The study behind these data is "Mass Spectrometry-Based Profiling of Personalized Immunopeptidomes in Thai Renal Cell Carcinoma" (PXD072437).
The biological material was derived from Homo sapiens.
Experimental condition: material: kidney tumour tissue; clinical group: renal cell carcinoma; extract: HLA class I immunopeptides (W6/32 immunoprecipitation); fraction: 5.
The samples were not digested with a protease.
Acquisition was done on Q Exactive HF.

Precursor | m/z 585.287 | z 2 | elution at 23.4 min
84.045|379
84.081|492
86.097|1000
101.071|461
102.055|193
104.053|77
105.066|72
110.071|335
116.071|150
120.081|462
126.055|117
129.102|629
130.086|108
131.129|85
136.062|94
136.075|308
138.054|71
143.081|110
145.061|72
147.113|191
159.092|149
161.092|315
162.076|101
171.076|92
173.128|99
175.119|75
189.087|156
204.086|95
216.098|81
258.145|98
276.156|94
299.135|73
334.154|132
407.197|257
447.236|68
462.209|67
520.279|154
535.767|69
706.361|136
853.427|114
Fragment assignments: 147.113: y1+, 276.156: y2+, 407.197: y3+, 520.279: y4+, 706.361: y5+, 853.427: y6+, 189.087: b2+, 129.102: y1-H2O+, 130.086: y1-NH3+, 258.145: y2-H2O+, 171.076: b2-H2O+, 299.135: b3-H2O+, 161.092: a2+, 216.098: int SQ, 334.154: int FW, 447.236: int FWI, 84.045: imm(E-H2O), 84.081: imm(K-NH3), 86.097: imm(L/I), 101.071: imm(Q), 102.055: imm(E), 104.053: imm(M), 120.081: imm(F), 159.092: imm(W)
ID: TSQFWIMEK (prob. 0.99)
Modified residues: none; Calculated mass: 1168.5587 Da; Share of listed intensity explained: 76%; Source protein: BBSome complex assembly protein BBS10 (BBS10, Q8TAM1); Protein's organism: Homo sapiens; Measured neutral mass: 1168.559 Da